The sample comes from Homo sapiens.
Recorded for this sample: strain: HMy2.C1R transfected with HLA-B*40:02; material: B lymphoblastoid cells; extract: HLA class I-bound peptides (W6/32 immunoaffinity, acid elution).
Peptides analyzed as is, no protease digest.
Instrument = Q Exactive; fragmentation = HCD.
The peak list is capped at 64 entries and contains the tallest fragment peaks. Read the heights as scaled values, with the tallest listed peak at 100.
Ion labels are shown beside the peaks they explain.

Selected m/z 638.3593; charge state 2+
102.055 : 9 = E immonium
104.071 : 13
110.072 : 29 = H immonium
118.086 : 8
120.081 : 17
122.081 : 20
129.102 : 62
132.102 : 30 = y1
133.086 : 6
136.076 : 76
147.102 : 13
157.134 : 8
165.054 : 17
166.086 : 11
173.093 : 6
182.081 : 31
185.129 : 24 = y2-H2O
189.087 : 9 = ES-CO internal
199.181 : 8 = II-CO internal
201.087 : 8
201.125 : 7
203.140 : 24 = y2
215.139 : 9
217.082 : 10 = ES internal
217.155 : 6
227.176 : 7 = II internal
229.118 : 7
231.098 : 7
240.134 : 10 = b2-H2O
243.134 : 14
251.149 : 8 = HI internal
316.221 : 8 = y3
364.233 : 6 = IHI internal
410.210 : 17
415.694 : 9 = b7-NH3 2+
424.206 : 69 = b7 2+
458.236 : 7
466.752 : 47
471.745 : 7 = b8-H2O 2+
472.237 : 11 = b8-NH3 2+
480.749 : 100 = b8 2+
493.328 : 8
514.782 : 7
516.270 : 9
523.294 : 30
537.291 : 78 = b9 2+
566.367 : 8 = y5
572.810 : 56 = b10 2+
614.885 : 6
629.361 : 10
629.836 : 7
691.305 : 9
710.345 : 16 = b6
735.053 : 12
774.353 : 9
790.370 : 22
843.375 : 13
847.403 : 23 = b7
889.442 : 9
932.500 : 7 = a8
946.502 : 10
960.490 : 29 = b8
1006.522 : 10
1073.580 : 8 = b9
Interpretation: KESDHIHIIAL (confident)
Modifications: none; Elemental formula: C57H94N16O17; Precursor error: +4.5 ppm; Intensity explained: 51%; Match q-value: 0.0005; Protein: Ubiquitin thioesterase OTUB1 (OTUB1, Q96FW1); Residues: 213-223; Protein's organism: Homo sapiens; Precursor neutral mass: 1274.704 Da